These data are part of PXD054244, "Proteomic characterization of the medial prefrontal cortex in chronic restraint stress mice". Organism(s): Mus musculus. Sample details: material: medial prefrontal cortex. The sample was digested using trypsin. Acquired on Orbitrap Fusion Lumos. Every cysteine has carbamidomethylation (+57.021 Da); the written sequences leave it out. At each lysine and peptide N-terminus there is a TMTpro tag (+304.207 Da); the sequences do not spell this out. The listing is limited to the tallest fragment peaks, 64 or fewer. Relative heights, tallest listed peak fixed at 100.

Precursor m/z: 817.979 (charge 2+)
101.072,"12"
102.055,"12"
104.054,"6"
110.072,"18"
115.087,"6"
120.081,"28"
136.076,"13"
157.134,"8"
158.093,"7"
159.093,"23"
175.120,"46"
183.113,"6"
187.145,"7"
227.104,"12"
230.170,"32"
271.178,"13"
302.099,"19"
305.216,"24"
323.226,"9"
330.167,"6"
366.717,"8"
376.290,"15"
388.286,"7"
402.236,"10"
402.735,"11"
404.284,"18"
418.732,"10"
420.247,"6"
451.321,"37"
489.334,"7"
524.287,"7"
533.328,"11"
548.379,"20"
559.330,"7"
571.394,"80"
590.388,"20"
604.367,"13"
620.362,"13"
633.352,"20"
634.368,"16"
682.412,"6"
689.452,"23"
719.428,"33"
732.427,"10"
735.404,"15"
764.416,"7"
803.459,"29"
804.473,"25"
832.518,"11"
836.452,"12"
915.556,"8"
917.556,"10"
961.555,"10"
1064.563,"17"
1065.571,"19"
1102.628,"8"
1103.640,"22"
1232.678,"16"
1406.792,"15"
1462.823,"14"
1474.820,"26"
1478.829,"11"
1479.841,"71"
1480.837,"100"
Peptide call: VEAMTLDLAVLR
Certainty: almost certain, 99%
Also possible: nothing close
Modifications: only the fixed ones
Formula: C66[13C]7H128N16[15N]2O21S
Calculated mass: 1633.9398 Da
Bonds covered: 7 of 11
Taxon: Mus musculus
Stretches of unproven order: L6-D7, L8-L11
Assigned peaks: 102.06 [Imm-E], 104.05 [Imm-M], 158.09 [y1-NH3], 175.12 [y1], 271.18 [y2-NH3], 305.22 [whole tag], 330.17 [int. TLD], 376.29 [a1], 404.28 [b1], 533.33 [b2], 571.39 [y5], 604.37 [b3], 735.40 [b4], 836.45 [b5], 1064.56 [b7], 1065.57 [b7 M+1], 1102.63 [y10]
Probable second peptide in the scan: EQAVAIQALWAGGAESLK/3 at m/z 817.47, with 451.32 [y1], 633.35 [b3], 732.43 [b4], 803.46 [b5], 1406.79 [y11]